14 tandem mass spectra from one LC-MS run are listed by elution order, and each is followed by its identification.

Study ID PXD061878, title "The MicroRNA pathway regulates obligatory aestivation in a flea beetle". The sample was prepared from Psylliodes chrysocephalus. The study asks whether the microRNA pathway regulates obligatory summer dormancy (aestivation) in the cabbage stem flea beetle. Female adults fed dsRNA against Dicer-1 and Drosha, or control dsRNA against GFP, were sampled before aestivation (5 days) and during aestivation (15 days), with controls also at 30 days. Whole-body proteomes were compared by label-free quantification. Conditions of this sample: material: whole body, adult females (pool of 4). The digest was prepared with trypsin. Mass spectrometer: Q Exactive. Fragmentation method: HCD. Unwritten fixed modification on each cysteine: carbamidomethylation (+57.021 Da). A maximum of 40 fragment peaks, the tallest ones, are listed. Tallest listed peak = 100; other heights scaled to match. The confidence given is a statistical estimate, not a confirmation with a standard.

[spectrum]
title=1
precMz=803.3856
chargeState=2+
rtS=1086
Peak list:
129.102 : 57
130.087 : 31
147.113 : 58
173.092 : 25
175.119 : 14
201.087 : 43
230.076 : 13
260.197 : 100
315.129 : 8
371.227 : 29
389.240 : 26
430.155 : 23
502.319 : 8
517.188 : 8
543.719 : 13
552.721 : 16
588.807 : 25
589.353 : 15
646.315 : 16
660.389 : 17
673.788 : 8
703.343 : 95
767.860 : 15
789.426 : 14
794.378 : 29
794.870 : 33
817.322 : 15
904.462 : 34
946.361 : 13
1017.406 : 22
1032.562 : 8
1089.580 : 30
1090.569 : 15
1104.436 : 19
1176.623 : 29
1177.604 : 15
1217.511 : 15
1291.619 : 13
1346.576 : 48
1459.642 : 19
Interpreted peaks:
y2 260.197
y13²⁺ 703.343
y1 147.113
y1-H2O 129.102
b13 1346.576
b2 201.087
y8 904.462
precursor-NH3²⁺ 794.870
y1-NH3 130.087
y10 1089.580
y3-H2O 371.227
precursor-H2O²⁺ 794.378
y11 1176.623
y3 389.240
a2 173.092
y11²⁺ 588.807
b4 430.155
b10 1017.406
b11 1104.436
b14 1459.642
y6 660.389
y12²⁺ 646.315
b11²⁺ 552.721
b8 817.322
b12 1217.511
y5 589.353
y14²⁺ 767.860
y7 789.426
internal ND 230.076
b9 946.361
b11-H2O²⁺ 543.719
y12 1291.619
b5 517.188
b13²⁺ 673.788
y9 1032.562
b3 315.129
y4 502.319
Peptide call: AENDSGKDEASIEIK, 0.99
Order taken from the database: none

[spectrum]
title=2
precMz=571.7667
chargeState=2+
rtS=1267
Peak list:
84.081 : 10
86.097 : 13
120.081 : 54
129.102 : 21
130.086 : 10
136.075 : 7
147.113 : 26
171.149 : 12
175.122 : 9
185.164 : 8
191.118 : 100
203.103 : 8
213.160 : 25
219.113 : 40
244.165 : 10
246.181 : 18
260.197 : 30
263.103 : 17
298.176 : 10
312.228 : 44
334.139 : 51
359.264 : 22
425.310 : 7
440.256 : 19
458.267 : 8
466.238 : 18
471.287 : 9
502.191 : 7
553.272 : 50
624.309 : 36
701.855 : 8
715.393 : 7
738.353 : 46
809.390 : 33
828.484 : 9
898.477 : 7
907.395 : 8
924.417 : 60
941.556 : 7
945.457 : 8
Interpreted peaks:
a2 191.118
y9 924.417
Imm-F 120.081
b3 334.139
y5 553.272
y7 738.353
b2 219.113
y6 624.309
y8 809.390
y4 466.238
internal FD 263.103
y1 175.122
y9-NH3 907.395
Imm-Y 136.075
b5-NH3 502.191
Peptide call: AFDANASGYAR, 0.99
Order taken from the database: A1-F2, G8-A10

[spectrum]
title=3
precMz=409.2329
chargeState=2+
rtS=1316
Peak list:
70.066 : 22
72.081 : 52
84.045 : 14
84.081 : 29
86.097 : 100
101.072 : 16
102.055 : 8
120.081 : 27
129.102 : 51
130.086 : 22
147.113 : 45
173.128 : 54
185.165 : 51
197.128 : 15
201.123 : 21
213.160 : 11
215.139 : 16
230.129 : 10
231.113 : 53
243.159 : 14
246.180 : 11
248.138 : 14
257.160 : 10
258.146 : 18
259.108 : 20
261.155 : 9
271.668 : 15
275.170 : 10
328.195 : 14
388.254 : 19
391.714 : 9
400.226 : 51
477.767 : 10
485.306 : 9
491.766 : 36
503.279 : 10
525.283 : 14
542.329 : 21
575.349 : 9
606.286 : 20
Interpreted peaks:
Imm-L/I 86.097
y1-H2O 129.102
precursor-H2O²⁺ 400.226
y1 147.113
Imm-K-NH3 84.081
Imm-F 120.081
Imm-P 70.066
y1-NH3 130.086
y5 542.329
b2-NH3 259.108
y3 388.254
y2-NH3 258.146
a1 101.072
y5²⁺ 271.668
b5-H2O 525.283
a2 248.138
y4²⁺ 243.159
Imm-Q-NH3 84.045
y2 275.170
y2-H2O 257.160
y4 485.306
Peptide call: QFGPLQK, 0.98
Order taken from the database: Q1-F2

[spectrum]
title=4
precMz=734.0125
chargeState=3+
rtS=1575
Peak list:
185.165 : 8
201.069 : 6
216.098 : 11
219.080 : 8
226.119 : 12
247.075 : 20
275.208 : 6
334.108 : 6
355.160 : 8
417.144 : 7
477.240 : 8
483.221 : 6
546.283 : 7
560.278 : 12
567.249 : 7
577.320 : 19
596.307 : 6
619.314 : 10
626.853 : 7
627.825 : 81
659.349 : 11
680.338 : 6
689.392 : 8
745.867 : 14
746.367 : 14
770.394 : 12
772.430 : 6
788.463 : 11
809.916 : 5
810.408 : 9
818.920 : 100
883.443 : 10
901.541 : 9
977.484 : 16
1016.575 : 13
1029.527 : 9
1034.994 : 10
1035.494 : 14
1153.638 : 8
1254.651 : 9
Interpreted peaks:
y13²⁺ 818.920
b2 247.075
y16²⁺ 977.484
y17²⁺ iso1 1035.494
y12²⁺ 770.394
y14²⁺ 883.443
y17²⁺ 1034.994
y13-NH3²⁺ 810.408
a2 219.080
b4-H2O 417.144
y2 275.208
b3 334.108
y13-H2O²⁺ 809.916
Peptide call: MDSTEPPYSENRFEEIKK, 0.90
Order taken from the database: P7-I16
Likely also present: SQVHDIVLVGGSTR/2 at m/z 734.40, with b2 216.098, y5 477.240, b5 567.249, b6 680.338, y7 689.392, y8 788.463, y9 901.541, y10 1016.575, y11 1153.638

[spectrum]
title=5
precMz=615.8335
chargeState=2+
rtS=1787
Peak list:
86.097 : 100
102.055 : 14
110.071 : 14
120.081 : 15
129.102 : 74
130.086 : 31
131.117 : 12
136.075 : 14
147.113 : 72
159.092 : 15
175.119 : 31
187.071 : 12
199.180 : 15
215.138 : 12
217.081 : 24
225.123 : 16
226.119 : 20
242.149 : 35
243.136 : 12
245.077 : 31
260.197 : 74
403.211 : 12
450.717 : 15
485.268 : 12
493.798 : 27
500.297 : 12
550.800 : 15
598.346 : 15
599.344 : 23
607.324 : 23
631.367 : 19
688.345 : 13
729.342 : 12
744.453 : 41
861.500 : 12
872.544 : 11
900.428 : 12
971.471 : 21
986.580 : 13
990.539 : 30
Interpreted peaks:
Imm-L/I 86.097
y2 260.197
y1-H2O 129.102
y1 147.113
y6 744.453
y1-NH3 130.086
b2 245.077
y8²⁺ 493.798
a2 217.081
precursor-NH3²⁺ 607.324
b8 971.471
y5 631.367
internal LE-H2O 225.123
Imm-E 102.055
y8 986.580
internal LE 243.136
b6 729.342
internal LE-CO 215.138
y7 872.544
Peptide call: DENKLELEIK, 0.99
Order taken from the database: D1-E2, L7-E8

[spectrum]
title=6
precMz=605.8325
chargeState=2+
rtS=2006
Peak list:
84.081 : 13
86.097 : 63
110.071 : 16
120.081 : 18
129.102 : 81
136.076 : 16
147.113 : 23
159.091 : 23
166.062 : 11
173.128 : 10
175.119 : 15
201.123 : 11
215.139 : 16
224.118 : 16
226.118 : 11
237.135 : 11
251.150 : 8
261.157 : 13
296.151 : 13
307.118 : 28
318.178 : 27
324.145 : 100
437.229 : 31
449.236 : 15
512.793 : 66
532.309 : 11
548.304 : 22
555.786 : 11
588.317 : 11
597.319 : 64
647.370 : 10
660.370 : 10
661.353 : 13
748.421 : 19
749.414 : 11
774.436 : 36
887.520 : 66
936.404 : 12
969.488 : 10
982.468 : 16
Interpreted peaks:
b2 324.145
y1-H2O 129.102
y9²⁺ 512.793
y8 887.520
precursor-NH3²⁺ 597.319
Imm-L/I 86.097
y7 774.436
b3 437.229
y3 318.178
Imm-W 159.091
y1 147.113
internal TI 215.139
Imm-H 110.071
y2 261.157
Imm-K-NH3 84.081
y6 661.353
a2 296.151
y5 532.309
internal HL 251.150
Peptide call: WHLIETIGNK, 0.99
Order taken from the database: T6-I7

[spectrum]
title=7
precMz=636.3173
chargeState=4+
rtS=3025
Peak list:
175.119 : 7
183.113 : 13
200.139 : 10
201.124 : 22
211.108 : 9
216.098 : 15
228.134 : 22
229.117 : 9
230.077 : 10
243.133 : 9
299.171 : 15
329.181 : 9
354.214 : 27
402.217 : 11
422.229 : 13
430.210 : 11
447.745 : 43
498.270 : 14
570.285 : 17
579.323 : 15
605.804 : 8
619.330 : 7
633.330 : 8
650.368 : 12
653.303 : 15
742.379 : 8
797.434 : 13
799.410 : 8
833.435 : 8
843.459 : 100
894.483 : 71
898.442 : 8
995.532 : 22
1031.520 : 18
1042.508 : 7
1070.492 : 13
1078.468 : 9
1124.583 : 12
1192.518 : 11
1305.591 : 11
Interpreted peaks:
y7 894.483
y7²⁺ 447.745
y8 995.532
b2 228.134
internal DI-CO 201.124
b11²⁺ 653.303
y8²⁺ 498.270
y6 797.434
y9 1124.583
y5 650.368
b11 1305.591
a2 200.139
internal ND 230.077
internal DI 229.117
internal LE 243.133
b2-NH3 211.108
y5-NH3 633.330
y14²⁺ 833.435
y10²⁺ 619.330
Peptide call: LNDNEYKLEADIETPFNNFKK, 0.90
Order taken from the database: L1-N2, D3-K7, L8-D11, N17-K21

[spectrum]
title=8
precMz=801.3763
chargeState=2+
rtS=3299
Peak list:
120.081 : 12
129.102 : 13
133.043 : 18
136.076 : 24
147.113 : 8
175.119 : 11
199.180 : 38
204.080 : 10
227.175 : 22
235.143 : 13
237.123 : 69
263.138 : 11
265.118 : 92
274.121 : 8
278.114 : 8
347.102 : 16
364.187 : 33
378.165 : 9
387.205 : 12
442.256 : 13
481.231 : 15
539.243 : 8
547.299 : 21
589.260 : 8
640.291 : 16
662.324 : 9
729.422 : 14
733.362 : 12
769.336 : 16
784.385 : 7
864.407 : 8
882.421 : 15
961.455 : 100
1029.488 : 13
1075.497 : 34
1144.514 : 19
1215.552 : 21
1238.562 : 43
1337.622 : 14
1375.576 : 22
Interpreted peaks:
a2 199.180
Imm-Y 136.076
y11 1375.576
b2 227.175
y10 1215.552
y9 1144.514
Imm-C(cam) 133.043
y6 769.336
y5 640.291
internal CAD 347.102
y7 882.421
y1-H2O 129.102
y8 1029.488
Imm-F 120.081
b3 387.205
y4 539.243
y1 147.113
y7-H2O 864.407
Peptide call: ILCADFLETNYDK, 0.99
Order taken from the database: N10-D12

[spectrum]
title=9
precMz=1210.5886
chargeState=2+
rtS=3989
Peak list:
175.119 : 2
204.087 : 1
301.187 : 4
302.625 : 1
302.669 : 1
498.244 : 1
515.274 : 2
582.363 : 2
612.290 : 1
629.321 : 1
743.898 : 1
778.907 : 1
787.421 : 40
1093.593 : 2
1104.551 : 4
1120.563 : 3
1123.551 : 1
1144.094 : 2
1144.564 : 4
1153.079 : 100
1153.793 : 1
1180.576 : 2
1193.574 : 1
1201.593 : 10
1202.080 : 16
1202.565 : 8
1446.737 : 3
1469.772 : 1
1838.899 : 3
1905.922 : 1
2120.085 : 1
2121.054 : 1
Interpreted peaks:
y19²⁺ 1153.079
y14²⁺ 787.421
precursor-NH3²⁺ 1202.080
precursor-H2O²⁺ 1201.593
y18²⁺ 1104.551
y19-NH3²⁺ 1144.564
y10 1120.563
y4 515.274
y1 175.119
b16 1905.922
b19²⁺ 1123.551
y5 629.321
y4-NH3 498.244
y13²⁺ 743.898
y13-NH3 1469.772
y14-NH3²⁺ 778.907
y5-NH3 612.290
Peptide call: DPFWWDSPLRPASVHNPWGR, 0.90
Order taken from the database: F3-D6, P8-R10, P11-H15, P17-G19

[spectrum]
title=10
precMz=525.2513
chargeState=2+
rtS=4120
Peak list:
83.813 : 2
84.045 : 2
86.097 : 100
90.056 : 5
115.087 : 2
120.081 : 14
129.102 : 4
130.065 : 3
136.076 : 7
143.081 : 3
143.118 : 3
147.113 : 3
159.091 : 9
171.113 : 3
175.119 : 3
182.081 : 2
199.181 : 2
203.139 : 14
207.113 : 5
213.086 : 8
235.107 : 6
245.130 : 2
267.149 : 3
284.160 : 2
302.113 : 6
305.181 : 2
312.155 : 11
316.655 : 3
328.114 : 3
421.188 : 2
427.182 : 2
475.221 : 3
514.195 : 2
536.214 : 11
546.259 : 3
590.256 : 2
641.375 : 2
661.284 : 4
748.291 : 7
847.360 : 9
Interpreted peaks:
Imm-L/I 86.097
y2 203.139
internal PDV 312.155
b4 536.214
Imm-W 159.091
b7 847.360
internal DP 213.086
Imm-Y 136.076
b6 748.291
b2 235.107
internal WD 302.113
a2 207.113
y1 90.056
internal DPD 328.114
internal WDPD 514.195
internal DPDV 427.182
b3 421.188
Peptide call: YAWDPDVIA, 0.99
Order taken from the database: Y1-A2, P5-D6

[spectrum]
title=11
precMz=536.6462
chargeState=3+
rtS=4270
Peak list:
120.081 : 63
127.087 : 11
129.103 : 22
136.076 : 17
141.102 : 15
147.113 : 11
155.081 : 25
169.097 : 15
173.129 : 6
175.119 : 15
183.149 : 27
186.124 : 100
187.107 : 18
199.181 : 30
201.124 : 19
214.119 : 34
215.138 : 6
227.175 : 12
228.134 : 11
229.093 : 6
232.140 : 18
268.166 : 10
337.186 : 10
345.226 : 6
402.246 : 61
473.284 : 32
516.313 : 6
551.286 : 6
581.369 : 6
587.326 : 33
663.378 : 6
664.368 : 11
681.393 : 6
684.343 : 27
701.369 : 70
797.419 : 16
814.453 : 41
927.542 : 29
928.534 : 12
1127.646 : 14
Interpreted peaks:
a2 186.124
y7 701.369
y4 402.246
y8 814.453
b2 214.119
y6 587.326
y5 473.284
internal IL-CO 199.181
y9 927.542
y7-NH3 684.343
internal GP 155.081
internal IS 201.124
y2 232.140
y8-NH3 797.419
y1 175.119
y11 1127.646
internal IL 227.175
internal GP-CO 127.087
internal IN 228.134
b7-NH3 664.368
internal GPI 268.166
internal IS-CO 173.129
b7 681.393
b6-NH3 551.286
y3 345.226
b7-H2O 663.378
internal NN 229.093
Peptide call: NVGPISILINNAGLGR, 0.99
Order taken from the database: N1-V2, G3-I5, S6-I7

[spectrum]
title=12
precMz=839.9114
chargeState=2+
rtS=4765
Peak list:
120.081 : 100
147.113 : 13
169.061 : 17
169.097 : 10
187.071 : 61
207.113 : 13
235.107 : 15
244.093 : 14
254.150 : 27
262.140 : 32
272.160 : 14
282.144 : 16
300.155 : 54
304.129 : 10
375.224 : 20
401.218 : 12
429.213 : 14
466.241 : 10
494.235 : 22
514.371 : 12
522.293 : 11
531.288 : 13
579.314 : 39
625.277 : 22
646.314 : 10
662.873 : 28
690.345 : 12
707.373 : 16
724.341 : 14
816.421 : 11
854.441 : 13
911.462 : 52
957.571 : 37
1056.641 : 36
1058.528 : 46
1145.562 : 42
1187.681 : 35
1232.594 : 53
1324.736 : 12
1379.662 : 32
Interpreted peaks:
Imm-F 120.081
b2 187.071
b3 300.155
y11 1232.594
y8 911.462
y9 1058.528
y10 1145.562
y5 579.314
y2 262.140
y12 1379.662
y3 375.224
b2-H2O 169.061
y6 707.373
b3-H2O 282.144
internal FS 235.107
a3 272.160
b4-H2O 429.213
internal FS-CO 207.113
y1 147.113
y7 854.441
y4 522.293
Peptide call: EGIFSSFGFQGFIDK, 0.99
Order taken from the database: E1-G2

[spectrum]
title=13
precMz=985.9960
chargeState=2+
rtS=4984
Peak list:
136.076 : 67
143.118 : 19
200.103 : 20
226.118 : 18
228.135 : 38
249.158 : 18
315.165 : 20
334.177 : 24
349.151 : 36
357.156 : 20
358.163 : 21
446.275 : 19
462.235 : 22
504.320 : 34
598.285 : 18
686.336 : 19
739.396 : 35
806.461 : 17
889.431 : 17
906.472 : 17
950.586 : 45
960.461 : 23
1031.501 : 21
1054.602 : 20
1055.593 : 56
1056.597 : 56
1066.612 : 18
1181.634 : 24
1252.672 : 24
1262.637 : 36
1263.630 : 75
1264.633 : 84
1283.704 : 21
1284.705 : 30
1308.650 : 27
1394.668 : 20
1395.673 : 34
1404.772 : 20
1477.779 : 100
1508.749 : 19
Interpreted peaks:
y13 1477.779
Imm-Y 136.076
y13²⁺ 739.396
b3 334.177
y10 1181.634
y11 1252.672
a2 143.118
y4 446.275
y9 1066.612
y7 806.461
Peptide call: LGYCPQADFLNFVLTGR, 0.90
Order taken from the database: L1-Y3, P5-Q6, F9-L10, N11-V13, L14-R17

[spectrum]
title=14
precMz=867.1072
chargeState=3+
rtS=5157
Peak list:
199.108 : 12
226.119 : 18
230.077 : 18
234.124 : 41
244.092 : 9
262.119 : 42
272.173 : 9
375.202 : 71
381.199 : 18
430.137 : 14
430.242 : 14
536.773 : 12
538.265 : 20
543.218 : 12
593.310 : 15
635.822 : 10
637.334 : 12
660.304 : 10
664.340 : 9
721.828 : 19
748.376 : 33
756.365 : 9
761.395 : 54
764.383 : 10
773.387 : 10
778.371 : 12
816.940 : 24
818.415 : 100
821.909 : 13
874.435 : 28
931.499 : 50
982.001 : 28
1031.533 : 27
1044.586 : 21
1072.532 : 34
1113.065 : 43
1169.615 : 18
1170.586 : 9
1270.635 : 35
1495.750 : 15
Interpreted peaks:
y12 1270.635
y10 1072.532
y15²⁺ 748.376
y8 874.435
internal PGA 226.119
b2 230.077
y15 1495.750
b4-H2O 430.137
y16²⁺ 821.909
y10²⁺ 536.773
b5-H2O 543.218
b7 773.387
y12²⁺ 635.822
b6 660.304
b7-NH3 756.365
Peptide call: DNMSIVLIAFPGAPTPTPEAVMAEK, 0.90
Order taken from the database: D1-N2, M3-V6, I8-A9, P11-A13, P14-T15, P16-T17, P18-K25